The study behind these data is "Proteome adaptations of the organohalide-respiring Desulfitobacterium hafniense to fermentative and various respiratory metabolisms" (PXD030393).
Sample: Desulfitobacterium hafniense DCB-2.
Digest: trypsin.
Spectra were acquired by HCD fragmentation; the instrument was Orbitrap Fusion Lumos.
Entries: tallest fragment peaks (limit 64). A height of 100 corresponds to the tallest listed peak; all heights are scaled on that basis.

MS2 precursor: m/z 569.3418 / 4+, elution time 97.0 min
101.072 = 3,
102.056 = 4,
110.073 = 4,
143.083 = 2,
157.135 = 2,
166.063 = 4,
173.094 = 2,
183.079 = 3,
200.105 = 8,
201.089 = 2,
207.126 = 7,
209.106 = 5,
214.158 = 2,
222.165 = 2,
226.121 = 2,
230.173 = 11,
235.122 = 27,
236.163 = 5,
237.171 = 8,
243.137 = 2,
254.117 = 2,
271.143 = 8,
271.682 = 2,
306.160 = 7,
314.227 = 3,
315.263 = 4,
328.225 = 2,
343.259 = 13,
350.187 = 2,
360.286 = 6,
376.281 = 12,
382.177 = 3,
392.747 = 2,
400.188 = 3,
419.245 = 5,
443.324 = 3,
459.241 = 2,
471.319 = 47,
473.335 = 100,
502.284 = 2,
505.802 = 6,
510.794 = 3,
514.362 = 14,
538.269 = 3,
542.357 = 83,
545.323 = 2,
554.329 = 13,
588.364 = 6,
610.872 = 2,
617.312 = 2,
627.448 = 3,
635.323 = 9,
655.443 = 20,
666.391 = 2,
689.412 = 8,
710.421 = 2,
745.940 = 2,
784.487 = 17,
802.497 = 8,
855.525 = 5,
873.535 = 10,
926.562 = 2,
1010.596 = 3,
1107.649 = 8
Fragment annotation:
y1 376.28
y2 473.34
y2(2+) 237.17
y3 588.36
y4 689.41
y5 802.50
y6 873.54
y7 1010.60
y7(2+) 505.80
y8 1107.65
y8(2+) 554.33
y9(2+) 610.87
y11(2+) 710.42
y12(2+) 745.94
b1 343.26
b2 471.32
b3 542.36
b4 655.44
b5 784.49
b6 855.53
b7 926.56
y5-H2O(2+) 392.75
y8-H2O(2+) 545.32
y10-NH3(2+) 666.39
a1 315.26
a2 443.32
a3 514.36
a4 627.45
internal-AA 143.08
internal-EA-CO 173.09
internal-EA-H2O 183.08
internal-QA 200.11
internal-EA 201.09
internal-PH-CO 207.13
internal-HA 209.11
internal-PH 235.12
internal-IE 243.14
internal-AAQ 271.14
internal-PHA 306.16
internal-EAAQ 400.19
internal-LPHA 419.25
internal-PHALTD 635.32
Imm-Q 101.07
Imm-E 102.06
Imm-H 110.07
cleaved tag 230.17
Proposed peptide: [+229.1629]-IQAIEAAQLPHALTDPK[+229.1629]
How sure: firm
Molecular formula: C97[13C]8H174N24[15N]2O29
Calculated monoisotopic mass: 2273.3149 Da
Precursor error: +10.2 ppm
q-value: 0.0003
Neutral mass: 2273.338 Da
Residues whose order the peaks leave open: none